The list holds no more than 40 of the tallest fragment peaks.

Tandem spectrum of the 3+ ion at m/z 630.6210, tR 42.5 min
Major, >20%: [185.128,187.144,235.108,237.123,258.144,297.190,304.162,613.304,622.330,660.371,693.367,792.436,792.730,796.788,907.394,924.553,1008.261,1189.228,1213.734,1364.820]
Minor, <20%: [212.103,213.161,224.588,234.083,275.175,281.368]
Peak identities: [(622.330, "y5"), (693.367, "y6 +A"), (792.436, "y7 +V")]
Match: M(+15.99)FEENGWSTVAAFQTR - 60%
Precursor neutral mass: 1888.841 Da

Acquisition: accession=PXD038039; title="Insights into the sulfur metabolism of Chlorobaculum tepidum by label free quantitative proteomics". The sample originates from Chlorobaculum tepidum TLS. Experimental condition: material: extracellular sulfur globules; time: 40 hours post incubation. Peptides were produced with trypsin as the protease. Ion dissociation was performed by HCD.